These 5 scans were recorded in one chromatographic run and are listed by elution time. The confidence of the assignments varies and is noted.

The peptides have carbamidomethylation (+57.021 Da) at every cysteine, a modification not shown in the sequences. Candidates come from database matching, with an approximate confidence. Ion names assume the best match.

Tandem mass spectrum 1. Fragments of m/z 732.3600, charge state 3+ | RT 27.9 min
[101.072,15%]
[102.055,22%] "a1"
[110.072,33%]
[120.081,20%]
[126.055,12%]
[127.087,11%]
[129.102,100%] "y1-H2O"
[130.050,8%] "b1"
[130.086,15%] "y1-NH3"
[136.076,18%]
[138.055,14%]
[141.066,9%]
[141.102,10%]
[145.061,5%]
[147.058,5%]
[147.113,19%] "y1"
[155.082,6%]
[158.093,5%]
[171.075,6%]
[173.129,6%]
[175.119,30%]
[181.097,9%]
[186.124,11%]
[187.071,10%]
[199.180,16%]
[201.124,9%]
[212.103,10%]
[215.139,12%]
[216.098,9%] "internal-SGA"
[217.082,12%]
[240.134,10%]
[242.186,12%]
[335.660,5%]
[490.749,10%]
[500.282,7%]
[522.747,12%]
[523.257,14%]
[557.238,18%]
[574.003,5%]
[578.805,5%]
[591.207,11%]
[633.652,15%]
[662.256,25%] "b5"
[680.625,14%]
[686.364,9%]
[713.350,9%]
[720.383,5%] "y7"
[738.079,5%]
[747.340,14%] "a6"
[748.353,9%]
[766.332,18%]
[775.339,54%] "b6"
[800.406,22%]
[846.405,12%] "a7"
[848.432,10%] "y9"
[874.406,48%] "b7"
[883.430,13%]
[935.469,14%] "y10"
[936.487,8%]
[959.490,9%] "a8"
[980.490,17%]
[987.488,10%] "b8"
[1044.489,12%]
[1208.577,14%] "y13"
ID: (+42.01)-SRDTCIVISGESGAGKTEASK
Confidence: strong, 90%
Runners-up: none in contention
PTMs: acetylation on the N-terminus
Protein: Unconventional myosin-Ig (MYO1G, B0I1T2)

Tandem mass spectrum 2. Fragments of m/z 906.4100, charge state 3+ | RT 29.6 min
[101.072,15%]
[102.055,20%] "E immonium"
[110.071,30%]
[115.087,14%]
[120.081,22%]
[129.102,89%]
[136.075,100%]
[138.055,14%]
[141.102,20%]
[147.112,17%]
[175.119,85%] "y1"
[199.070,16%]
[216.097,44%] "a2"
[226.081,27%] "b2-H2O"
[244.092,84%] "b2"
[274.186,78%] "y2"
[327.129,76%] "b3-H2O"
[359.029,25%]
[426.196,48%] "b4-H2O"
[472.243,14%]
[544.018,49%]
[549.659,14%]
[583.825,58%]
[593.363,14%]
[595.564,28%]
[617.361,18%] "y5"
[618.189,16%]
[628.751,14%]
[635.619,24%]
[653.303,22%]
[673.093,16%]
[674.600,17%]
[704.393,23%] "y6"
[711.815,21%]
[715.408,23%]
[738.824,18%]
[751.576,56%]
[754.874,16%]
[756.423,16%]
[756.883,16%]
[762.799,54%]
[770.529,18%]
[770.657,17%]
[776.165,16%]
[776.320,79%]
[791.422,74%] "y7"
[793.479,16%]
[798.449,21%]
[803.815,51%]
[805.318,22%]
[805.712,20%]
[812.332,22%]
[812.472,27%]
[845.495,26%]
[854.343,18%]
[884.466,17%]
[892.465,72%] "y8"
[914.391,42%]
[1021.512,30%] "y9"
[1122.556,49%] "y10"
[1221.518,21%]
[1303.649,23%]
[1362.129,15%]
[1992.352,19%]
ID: NETVSSNSSNNTGNSTTETSSTLEVR picked at isotope +1
Confidence: strong, 85%
Runners-up: none in contention
PTMs: none
Protein: Spermatid perinuclear RNA-binding protein (STRBP, Q96SI9)

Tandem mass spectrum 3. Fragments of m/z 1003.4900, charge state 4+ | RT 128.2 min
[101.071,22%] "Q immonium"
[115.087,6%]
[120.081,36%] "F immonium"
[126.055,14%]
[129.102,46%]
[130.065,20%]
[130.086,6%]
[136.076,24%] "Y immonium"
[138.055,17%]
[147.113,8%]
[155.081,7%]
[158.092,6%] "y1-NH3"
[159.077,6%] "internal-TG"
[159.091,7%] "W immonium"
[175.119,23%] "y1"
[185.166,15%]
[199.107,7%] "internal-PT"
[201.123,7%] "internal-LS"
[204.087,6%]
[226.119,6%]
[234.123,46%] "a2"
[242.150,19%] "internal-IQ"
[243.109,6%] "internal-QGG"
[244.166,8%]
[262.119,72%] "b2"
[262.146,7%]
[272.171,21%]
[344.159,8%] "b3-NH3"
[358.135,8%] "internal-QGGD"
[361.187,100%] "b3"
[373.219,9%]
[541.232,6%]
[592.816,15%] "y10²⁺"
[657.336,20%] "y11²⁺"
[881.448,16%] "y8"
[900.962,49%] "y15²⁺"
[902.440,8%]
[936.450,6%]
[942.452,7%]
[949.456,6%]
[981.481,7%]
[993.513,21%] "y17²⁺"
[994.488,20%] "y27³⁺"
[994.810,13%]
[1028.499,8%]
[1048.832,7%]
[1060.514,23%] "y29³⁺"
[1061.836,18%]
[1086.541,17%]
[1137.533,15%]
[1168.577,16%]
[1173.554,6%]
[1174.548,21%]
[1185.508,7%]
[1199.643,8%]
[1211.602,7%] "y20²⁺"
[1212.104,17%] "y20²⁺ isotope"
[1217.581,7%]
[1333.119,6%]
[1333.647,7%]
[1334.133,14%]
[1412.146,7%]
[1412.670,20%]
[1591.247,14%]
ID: NFVIQGGDPTGTGTGGESYWGKPFKDEFRPNLSHTGR picked at isotope +1
Confidence: strong, 90%
Runners-up: none in contention
PTMs: none
Protein: RING-type E3 ubiquitin-protein ligase PPIL2 (PPIL2, Q13356)

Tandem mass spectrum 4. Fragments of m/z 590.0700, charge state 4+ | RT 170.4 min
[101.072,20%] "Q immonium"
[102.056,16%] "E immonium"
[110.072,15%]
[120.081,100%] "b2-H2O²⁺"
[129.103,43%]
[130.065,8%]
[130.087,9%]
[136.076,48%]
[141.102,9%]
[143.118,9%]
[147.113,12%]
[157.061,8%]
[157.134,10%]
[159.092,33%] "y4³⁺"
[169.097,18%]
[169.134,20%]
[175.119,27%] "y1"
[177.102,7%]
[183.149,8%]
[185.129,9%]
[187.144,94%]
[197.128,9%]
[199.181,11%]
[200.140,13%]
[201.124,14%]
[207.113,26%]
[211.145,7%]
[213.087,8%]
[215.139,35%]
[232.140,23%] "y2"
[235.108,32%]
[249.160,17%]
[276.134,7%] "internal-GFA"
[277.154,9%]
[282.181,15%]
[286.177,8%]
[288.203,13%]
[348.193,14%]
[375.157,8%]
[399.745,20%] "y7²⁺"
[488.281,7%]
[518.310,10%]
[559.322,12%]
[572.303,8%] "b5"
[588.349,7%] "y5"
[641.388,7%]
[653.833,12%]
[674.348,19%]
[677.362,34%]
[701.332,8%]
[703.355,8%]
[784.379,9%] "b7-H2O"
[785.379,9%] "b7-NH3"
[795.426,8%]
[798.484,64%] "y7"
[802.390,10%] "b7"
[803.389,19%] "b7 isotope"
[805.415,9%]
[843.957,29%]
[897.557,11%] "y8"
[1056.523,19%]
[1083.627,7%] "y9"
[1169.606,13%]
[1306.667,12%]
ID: KQDTVETPVGFAWVPLLKDGR picked at isotope +1
Confidence: moderate, 80%
Runners-up: KQ(+0.98)DTVETPVGFAWVPLLKDGR [very weak, 10%]
The 1 Da shift has two readings: isotope or deamidation.
Protein: Dedicator of cytokinesis protein 11 (DOCK11, Q5JSL3)

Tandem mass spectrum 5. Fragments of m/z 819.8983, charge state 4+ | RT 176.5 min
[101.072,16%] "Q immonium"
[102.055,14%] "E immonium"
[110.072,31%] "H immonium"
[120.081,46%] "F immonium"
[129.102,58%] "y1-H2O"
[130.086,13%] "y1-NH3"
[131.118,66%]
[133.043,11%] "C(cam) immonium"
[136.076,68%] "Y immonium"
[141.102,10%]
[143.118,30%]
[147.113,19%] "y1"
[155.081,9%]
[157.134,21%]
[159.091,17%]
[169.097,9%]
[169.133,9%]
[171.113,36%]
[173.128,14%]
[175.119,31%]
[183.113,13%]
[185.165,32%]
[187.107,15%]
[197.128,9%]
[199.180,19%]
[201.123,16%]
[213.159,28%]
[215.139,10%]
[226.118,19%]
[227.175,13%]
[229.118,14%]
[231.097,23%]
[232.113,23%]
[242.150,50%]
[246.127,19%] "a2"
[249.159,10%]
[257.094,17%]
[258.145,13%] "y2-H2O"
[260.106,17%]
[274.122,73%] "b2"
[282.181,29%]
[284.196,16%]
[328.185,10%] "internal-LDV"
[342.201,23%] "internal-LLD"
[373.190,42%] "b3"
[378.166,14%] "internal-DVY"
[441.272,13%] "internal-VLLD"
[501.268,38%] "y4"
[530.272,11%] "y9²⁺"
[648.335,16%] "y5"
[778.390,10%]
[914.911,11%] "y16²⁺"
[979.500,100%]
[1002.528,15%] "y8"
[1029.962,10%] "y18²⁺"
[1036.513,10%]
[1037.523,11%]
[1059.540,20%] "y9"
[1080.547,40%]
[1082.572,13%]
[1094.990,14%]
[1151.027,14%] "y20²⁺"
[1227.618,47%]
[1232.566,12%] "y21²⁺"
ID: LCVLLDVYLETESHDDSVEGPKEFPQEK
Confidence: strong, 90%
Runners-up: none in contention
PTMs: only the fixed ones
Protein: THO complex subunit 5 (THOC5, Q13769)

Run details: organism=Homo sapiens. Conditions of this sample: material: peripheral blood mononuclear cells; treatment: untreated control; extract: nuclear proteins; method: Q Exactive LC-MS/MS. The peptides result from digestion with trypsin. For these spectra the fragmentation method was HCD.